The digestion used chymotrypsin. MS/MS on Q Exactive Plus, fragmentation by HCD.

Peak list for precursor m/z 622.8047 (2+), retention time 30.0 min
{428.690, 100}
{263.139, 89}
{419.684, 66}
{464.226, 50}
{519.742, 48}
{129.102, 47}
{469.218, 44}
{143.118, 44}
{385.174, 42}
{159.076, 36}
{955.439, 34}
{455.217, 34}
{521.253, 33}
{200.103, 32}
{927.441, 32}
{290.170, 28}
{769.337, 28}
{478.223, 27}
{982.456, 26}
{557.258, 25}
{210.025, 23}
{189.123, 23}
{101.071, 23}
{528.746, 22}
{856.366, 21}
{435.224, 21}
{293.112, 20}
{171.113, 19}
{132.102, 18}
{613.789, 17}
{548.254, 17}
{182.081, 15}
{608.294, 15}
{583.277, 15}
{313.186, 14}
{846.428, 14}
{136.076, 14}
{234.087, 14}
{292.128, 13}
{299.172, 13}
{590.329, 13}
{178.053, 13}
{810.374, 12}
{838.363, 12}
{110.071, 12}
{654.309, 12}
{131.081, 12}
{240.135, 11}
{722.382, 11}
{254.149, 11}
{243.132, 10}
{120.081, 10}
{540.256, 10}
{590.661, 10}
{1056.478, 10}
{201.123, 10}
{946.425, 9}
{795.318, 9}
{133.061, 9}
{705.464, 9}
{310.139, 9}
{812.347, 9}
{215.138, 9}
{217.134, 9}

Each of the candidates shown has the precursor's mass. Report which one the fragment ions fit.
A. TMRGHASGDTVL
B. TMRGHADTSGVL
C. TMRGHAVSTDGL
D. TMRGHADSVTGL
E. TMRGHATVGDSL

TMRGHADSVTGL, option D.

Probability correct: 99%
Marked peaks:
- 428.690: b8^2
- 419.684: b8-H2O^2
- 519.742: b10-H2O^2
- 469.218: b9-H2O^2
- 385.174: b7^2
- 159.076: int TG
- 955.439: b9
- 927.441: a9
- 290.170: y3
- 769.337: b7
- 478.223: b9^2
- 557.258: b11^2
- 189.123: y2
- 528.746: b10^2
- 856.366: b8
- 171.113: y2-H2O
- 132.102: y1
- 548.254: b11-H2O^2
- 583.277: b5
- 838.363: b8-H2O
- 110.071: H immonium
- 654.309: b6
- 131.081: int TG-CO
- 1056.478: b10
- 201.123: int VT